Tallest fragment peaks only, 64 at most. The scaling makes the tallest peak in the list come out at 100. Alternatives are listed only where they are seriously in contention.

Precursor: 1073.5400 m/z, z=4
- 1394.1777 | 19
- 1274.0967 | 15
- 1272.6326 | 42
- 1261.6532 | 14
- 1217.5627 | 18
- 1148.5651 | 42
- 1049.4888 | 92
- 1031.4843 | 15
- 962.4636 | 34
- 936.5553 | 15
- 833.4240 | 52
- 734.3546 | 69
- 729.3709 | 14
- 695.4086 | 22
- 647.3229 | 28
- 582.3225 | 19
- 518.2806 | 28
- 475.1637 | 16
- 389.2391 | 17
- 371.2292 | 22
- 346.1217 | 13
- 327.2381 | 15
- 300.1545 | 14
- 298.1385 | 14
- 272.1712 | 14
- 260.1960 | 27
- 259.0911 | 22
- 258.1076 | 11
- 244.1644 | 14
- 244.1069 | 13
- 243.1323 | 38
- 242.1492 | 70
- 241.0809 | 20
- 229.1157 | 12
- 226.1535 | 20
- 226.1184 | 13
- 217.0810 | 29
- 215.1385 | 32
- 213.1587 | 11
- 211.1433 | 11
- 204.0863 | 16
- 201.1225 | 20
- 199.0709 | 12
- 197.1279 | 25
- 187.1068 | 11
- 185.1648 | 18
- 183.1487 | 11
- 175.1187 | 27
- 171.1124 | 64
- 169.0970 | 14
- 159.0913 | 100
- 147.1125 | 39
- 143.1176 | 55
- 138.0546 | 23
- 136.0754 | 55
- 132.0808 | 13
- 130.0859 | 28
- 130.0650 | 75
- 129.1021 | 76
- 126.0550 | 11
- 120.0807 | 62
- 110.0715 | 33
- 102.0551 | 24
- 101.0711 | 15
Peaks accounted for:
147.1125 → y1
260.1960 → y2
389.2391 → y3
518.2806 → y4
647.3229 → y5
734.3546 → y6
833.4240 → y7
962.4636 → y8
1049.4888 → y9
1148.5651 → y10
1261.6532 → y11
171.1124 → b2
242.1492 → b3
936.5553 → b9
1272.6326 → b22²⁺
1394.1777 → b24²⁺
129.1021 → y1-H2O
130.0859 → y1-NH3
371.2292 → y3-H2O
1031.4843 → y9-H2O
143.1176 → a2
169.0970 → int. VS-H2O
183.1487 → int. LP-CO
185.1648 → int. VI-CO
187.1068 → int. VS
199.0709 → int. SE-H2O
201.1225 → int. EV-CO
211.1433 → int. LP
213.1587 → int. VI
215.1385 → int. EI-CO
217.0810 → int. SE
226.1535 → int. PK
229.1157 → int. EV
241.0809 → int. EE-H2O
243.1323 → int. EI
244.1069 → int. WG
258.1076 → int. QE
259.0911 → int. EE
300.1545 → int. GIE
346.1217 → int. SEE
475.1637 → int. SEEE
582.3225 → int. PKQEV
695.4086 → int. PKQEVI
101.0711 → immonium Q
102.0551 → immonium E
110.0715 → immonium H
159.0913 → immonium W
What it could be:
  VAALPKQEVIQEEEEIIHEDNEWGIELVSEVSEEELK with an M+1 precursor (0.90)
Modifications: none; Intensity explained: 77%; Source protein: Ubiquitin-like modifier-activating enzyme 5 (UBA5, Q9GZZ9); Residues: 319-355; Measured neutral mass: 4290.131 Da (M+1 peak); Stretches of unproven order: V1-A2, L4-V9, I10-E22, W23-G24, I25-E26

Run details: This one is from Homo sapiens. Cells stimulated with interleukin 1-beta, fractionated into cytoplasmic protein fraction, digested for bottom-up proteomics; data-dependent acquisition on a Q Exactive orbitrap, MaxQuant label-free quantification. Sample details: material: primary fibroblasts; treatment: interleukin 1-beta; extract: cytoplasmic fraction; method: Q Exactive, data-dependent, label-free. Protein cleavage by trypsin. Ions fragmented via HCD.